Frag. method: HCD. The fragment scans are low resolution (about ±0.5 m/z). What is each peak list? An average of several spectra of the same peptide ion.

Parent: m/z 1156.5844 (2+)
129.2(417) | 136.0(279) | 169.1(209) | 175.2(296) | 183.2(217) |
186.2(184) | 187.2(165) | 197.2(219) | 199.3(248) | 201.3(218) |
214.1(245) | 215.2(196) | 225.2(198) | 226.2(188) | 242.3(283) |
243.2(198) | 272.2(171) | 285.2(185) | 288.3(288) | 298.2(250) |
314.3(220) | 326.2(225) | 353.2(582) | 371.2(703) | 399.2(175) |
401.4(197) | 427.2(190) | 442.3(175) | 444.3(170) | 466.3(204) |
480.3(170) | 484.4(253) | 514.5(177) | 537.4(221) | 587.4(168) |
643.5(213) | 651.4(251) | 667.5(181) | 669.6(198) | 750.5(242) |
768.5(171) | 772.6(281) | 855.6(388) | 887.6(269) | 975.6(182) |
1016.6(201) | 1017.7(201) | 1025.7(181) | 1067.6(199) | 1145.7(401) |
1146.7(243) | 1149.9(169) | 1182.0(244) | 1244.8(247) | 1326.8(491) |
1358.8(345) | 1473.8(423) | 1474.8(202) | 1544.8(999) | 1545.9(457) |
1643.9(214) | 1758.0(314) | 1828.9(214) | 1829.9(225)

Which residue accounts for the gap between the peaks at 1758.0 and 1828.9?
That is a gap of 70.9, so it matches alanine (A) (residue mass 71.0).

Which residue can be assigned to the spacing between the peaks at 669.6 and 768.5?
Observed 98.9, residue mass 99.1, matched to valine (V).

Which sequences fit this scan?
  ELQIANVADNVEEDEELILR (secure, 99%)

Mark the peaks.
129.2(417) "?" | 136.0(279) "?" | 169.1(209) "?" | 175.2(296) "y1" | 183.2(217) "?" |
186.2(184) "?" | 187.2(165) "?" | 197.2(219) "?" | 199.3(248) "?" | 201.3(218) "?" |
214.1(245) "?" | 215.2(196) "?" | 225.2(198) "b2-18" | 226.2(188) "?" | 242.3(283) "?" |
243.2(198) "?" | 272.2(171) "?" | 285.2(185) "?" | 288.3(288) "y2" | 298.2(250) "?" |
314.3(220) "?" | 326.2(225) "?" | 353.2(582) "b3-18" | 371.2(703) "b3" | 399.2(175) "?" |
401.4(197) "y3" | 427.2(190) "?" | 442.3(175) "?" | 444.3(170) "?" | 466.3(204) "b4-18" |
480.3(170) "?" | 484.4(253) "b4" | 514.5(177) "y4" | 537.4(221) "b5-18" | 587.4(168) "?" |
643.5(213) "y5" | 651.4(251) "b6-18" | 667.5(181) "?" | 669.6(198) "b6" | 750.5(242) "b7-18" |
768.5(171) "b7" | 772.6(281) "y6" | 855.6(388) "?" | 887.6(269) "y7" | 975.6(182) "?" |
1016.6(201) "y8" | 1017.7(201) "?" | 1025.7(181) "?" | 1067.6(199) "?" | 1145.7(401) "y9" |
1146.7(243) "y9 M+1" | 1149.9(169) "?" | 1182.0(244) "?" | 1244.8(247) "y10" | 1326.8(491) "?" |
1358.8(345) "y11" | 1473.8(423) "y12" | 1474.8(202) "y12 M+1" | 1544.8(999) "y13" | 1545.9(457) "y13 M+1" |
1643.9(214) "y14" | 1758.0(314) "y15" | 1828.9(214) "y16" | 1829.9(225) "y16 M+1"

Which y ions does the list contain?
y1, y2, y3, y4, y5, y6, y7, y8, y9, y10, y11, y12, y13, y14, y15 and y16.

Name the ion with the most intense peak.
Peak m/z 1544.8 -> y13: the last 13 residues (ADNVEEDEELILR), charge 1+.

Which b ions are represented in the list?
b3, b4, b6 and b7.